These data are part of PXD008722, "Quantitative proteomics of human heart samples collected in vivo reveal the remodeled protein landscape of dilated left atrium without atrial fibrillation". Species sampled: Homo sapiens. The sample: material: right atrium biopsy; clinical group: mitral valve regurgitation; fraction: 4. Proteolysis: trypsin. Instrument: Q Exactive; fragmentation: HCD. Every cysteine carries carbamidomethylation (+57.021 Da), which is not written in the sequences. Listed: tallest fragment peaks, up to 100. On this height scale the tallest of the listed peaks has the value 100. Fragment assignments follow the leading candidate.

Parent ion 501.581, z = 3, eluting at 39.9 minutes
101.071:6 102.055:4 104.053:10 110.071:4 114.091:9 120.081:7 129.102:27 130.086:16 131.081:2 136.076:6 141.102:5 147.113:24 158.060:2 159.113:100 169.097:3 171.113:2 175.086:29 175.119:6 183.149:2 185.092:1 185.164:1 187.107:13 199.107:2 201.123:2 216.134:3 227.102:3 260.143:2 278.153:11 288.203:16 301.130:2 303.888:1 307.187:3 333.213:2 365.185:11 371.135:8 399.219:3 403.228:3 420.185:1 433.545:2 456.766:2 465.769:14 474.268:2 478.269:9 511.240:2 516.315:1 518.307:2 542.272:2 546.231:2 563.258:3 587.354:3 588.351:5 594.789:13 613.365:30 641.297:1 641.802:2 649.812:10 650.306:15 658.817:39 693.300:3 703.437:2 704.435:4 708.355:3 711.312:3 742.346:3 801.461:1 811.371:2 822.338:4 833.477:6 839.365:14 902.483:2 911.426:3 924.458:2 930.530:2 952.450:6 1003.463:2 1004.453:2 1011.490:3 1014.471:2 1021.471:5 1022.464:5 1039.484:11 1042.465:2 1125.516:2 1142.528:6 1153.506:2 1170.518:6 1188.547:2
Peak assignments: a2 (159.113) | y10++ (658.817) | y1-H2O (129.102) | y1 (147.113) | y1-NH3 (130.086) | y10-NH3++ (650.306) | y9++ (594.789) | b2 (187.107) | y3 (365.185) | y2 (278.153) | Imm-M (104.053) | y10-H2O++ (649.812) | y4 (478.269) | Imm-F (120.081) | Imm-Q (101.071) | Imm-Y (136.076) | Imm-E (102.055) | b2-H2O (169.097) | int(QYRD) (563.258) | y11++ (708.355) | y2-H2O (260.143) | int(LS) (201.123)
Sequence: SVQYRDFELSMK [high, 99%]
Chemical formula: C66H103N17O21S | Bonds covered: 7 of 11 | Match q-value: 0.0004 | Protein match: Inactive phospholipase C-like protein 1 (PLCL1, Q15111) | Residues whose order the peaks leave open: Y4-E8